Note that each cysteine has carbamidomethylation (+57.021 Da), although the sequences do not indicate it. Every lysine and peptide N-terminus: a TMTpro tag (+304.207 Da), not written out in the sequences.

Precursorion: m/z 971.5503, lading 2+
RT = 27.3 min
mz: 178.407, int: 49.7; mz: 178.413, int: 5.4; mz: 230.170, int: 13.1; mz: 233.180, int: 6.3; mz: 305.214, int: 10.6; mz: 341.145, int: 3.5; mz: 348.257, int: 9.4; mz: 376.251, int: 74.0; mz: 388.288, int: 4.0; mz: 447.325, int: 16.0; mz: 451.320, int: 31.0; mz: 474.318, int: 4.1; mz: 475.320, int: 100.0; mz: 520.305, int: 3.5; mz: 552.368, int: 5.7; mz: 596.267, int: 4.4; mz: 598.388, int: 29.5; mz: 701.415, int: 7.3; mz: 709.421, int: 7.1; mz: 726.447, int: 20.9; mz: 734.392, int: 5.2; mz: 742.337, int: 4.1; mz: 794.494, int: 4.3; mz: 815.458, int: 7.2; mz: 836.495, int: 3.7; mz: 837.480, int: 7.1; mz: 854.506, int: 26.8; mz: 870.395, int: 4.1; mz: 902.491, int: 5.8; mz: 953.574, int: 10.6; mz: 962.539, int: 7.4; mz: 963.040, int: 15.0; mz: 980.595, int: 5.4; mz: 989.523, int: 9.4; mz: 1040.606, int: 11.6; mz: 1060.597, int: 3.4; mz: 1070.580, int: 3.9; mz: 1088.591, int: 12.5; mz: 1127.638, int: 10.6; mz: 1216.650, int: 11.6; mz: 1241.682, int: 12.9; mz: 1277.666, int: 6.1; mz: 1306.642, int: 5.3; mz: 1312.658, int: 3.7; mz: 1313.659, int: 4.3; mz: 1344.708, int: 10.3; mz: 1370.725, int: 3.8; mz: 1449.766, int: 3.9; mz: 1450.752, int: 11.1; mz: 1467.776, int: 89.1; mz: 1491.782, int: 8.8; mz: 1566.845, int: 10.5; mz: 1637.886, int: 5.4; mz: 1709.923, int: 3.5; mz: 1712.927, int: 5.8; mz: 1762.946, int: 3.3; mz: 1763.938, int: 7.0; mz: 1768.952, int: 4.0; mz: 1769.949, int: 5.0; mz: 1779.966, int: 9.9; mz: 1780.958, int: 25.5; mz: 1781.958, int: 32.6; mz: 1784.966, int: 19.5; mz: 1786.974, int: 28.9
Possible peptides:
* AVPENSSVQQFK (prob. 0.99)
Elemental formula: C74[13C]14H142N18[15N]4O26
Calculated monoisotopic mass: 1941.0817 Da
Explained intensity: 68%
Observed mass: 1941.086 Da
Residues whose order the peaks leave open: none
Assignments:
mz,ion
451.32,y1
598.39,y2
726.45,y3
854.51,y4
953.57,y5
1040.61,y6
1127.64,y7
1241.68,y8
1370.73,y9
1467.78,y10
734.39,y10^2
1566.85,y11
376.25,b1
475.32,b2
701.42,b4
815.46,b5
902.49,b6
989.52,b7
1088.59,b8
1216.65,b9
1344.71,b10
1491.78,b11
709.42,y3-17
836.50,y4-18
837.48,y4-17
1449.77,y10-18
1450.75,y10-17
1070.58,b8-18
348.26,a1
447.33,a2
1060.60,a8
962.54,prec-18^2
963.04,prec-17^2
341.15,int(PEN)
305.21,whole tag

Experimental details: organism=Homo sapiens. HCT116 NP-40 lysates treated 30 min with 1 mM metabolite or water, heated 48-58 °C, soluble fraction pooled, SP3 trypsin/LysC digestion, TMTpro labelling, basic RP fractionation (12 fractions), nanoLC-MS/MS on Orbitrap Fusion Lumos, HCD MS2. Experimental condition: strain: HCT116; material: cell lysate; extract: soluble fraction after 48-58 °C heat gradient; multiplexed treatments: water control, O-acetyl-ADP-ribose, ADP-ribose, nicotinamide, NAD, AMP (1 mM each). Digestion protease: trypsin. Peptides were fragmented with HCD and the spectra were recorded on Orbitrap Fusion Lumos.